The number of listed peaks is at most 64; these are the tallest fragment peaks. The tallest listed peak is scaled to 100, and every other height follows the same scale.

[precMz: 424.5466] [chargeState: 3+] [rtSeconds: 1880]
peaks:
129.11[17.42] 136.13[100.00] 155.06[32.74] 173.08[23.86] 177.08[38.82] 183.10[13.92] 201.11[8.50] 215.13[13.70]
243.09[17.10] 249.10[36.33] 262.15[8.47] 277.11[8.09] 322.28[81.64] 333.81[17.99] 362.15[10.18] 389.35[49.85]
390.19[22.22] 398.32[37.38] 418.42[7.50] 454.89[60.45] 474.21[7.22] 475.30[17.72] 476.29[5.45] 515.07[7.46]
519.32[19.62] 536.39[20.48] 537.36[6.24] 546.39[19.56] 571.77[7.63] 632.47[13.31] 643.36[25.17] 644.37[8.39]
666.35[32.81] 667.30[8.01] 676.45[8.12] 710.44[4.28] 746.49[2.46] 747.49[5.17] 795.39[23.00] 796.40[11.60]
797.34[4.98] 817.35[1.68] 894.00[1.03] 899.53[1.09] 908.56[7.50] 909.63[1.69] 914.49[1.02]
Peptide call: EAYLEFEKSR (99%)
PTMs: none; Formula: C57H86N14O19; Calculated mass: 1270.6194 Da; Explained intensity: 52%; Protein match: PH and SEC7 domain-containing protein 1 (Psd, Q5DTT2); Residues: 942-951; Protein's organism: Mus musculus
What each peak is: 136.13 imm. Y | 173.08 a2 | 183.10 b2-H2O | 201.11 b2 | 262.15 y2 | 333.81 y5^2+ | 389.35 y6-H2O^2+ | 398.32 y6^2+ | 454.89 y7^2+ | 519.32 y4 | 536.39 y8^2+ | 571.77 y9^2+ | 666.35 y5 | 667.30 y5 isotope | 795.39 y6 | 796.40 y6 isotope | 908.56 y7 | 909.63 y7 isotope

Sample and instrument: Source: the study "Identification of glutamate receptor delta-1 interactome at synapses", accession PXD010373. This one is from Mus musculus. Sample details: strain: Swiss; material: brain synaptic membrane fraction; time: postnatal day 15; extract: immunoprecipitation, on-bead tryptic digest. Digest: trypsin. The instrument was Orbitrap Fusion Lumos, and the fragmentation method was HCD. The fragment scans are low resolution (about ±0.5 m/z).